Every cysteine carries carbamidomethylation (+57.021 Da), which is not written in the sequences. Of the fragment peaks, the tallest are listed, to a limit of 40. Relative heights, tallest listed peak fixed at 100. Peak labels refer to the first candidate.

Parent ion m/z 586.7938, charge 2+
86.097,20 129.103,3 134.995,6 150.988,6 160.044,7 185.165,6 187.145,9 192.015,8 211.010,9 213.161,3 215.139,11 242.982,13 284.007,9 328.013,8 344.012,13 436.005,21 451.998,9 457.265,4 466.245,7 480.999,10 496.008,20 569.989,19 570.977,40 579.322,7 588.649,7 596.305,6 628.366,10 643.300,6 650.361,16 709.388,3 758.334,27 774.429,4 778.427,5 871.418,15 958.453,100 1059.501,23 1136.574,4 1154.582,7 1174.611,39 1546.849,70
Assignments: 758.334 [y6], 871.418 [y7], 958.453 [y8], 1059.501 [y9], 215.139 [b2], 129.103 [y1-18], 187.145 [a2], 86.097 [imm L/I]
Peptide: LTSLDDFYAK (medium, 70%) / LTSIDDFYAK (very low, 30%)
I/L variants: identical fragment masses.

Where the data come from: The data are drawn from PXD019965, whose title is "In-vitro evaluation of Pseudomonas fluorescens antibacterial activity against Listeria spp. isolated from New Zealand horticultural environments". The sample was prepared from Pseudomonas fluorescens. Sample details: material: cells; medium: BHI broth; time: 24 h growth; extract: whole-cell lysate, tryptic digest. The sample was digested using trypsin. Instrument | TripleTOF 6600.